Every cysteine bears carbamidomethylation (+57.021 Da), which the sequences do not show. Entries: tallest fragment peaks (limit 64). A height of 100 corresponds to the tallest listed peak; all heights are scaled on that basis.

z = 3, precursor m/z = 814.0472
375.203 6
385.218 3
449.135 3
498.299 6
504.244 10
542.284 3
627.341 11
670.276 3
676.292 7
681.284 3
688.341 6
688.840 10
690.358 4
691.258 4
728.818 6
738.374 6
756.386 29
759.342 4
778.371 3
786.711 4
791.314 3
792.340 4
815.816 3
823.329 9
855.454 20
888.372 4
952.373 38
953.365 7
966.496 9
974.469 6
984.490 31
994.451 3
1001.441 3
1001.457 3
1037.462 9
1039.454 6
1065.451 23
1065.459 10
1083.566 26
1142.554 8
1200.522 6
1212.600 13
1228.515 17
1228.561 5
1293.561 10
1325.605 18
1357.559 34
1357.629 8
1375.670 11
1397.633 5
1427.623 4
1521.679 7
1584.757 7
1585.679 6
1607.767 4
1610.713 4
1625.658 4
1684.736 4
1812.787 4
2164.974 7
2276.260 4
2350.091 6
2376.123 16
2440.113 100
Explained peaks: y3 = 385.218, y4 = 498.299, y5 = 627.341, y6 = 756.386, y7 = 855.454, y8 = 984.490, y9 = 1083.566, y9(2+) = 542.284, y10 = 1212.600, y11 = 1375.670, y11(2+) = 688.341, y18 = 2164.974, b3 = 375.203, b4 = 504.244, b6 = 676.292, b7 = 823.329, b8 = 952.373, b9 = 1065.459, b10 = 1228.515, b11 = 1357.559, b12(2+) = 728.818, b13 = 1585.679, b14 = 1684.736, y6-H2O = 738.374, y8-H2O = 966.496, b8-CH4SO = 888.372, b9-CH4SO = 1001.457, b11-CH4SO = 1293.561, b11-H2O(2+) = 670.276, b13-CH4SO = 1521.679, a9 = 1037.462, a10 = 1200.522, parent = 2440.113, int EGDM(+15.99) = 449.135, y11(2+) M+1 = 688.840
Interpretation: M(+15.99)KVEGDM(+15.99)EIYEVEVEELHTK - near certain
Modified residues: oxidation on M1 and oxidation on M7
Chemical formula: C104H166N24O39S2
Theoretical neutral mass: 2439.1185 Da
Explained intensity: 73%
Cleavages seen: 15 of 19
Observed mass: 2439.120 Da
Order not fixed by the main ion series: M1-K2, G5-D6, H18-K20

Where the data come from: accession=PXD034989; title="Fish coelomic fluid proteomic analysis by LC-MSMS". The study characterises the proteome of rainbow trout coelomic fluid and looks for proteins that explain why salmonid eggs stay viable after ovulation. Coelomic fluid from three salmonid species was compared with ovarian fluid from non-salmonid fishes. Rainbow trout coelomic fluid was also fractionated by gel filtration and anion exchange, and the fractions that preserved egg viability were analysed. Digestion: trypsin. The instrument in this experiment was timsTOF Pro.